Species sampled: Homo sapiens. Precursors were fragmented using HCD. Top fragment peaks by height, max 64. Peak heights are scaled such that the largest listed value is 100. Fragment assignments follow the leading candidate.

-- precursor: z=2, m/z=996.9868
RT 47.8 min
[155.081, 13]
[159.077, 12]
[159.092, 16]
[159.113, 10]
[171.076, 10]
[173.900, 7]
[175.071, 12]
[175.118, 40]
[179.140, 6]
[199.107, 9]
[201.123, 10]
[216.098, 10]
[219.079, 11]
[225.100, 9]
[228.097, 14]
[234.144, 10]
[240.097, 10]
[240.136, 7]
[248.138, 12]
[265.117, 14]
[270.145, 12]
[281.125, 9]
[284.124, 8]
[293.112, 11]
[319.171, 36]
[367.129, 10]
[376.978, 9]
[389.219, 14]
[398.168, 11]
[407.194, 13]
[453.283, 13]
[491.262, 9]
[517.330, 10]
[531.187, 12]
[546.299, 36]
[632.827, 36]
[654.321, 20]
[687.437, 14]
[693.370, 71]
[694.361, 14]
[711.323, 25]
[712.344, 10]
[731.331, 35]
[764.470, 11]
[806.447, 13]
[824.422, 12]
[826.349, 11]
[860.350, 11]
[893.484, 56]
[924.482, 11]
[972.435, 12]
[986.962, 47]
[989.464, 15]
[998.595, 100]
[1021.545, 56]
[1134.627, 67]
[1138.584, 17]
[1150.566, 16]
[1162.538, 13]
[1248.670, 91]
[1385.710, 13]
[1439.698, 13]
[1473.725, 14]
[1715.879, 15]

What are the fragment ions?
175.071 is b2; 175.118 is y1; 228.097 is b3-H2O; 319.171 is y3; 546.299 is y5; 693.370 is y6; 806.447 is y7; 893.484 is y8; 972.435 is b10; 1021.545 is y9; 1134.627 is y10; 1248.670 is y11; 1385.710 is y12

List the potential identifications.
#1 SSASTSSHNLQSIFNIGSR, 99%

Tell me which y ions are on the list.
y1, y3, y5, y6, y7, y8, y9, y10, y11 and y12.

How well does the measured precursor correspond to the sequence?
Taking 996.9903 as the calculated m/z, the error equals -3.5 ppm.

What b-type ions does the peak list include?
b2 and b10.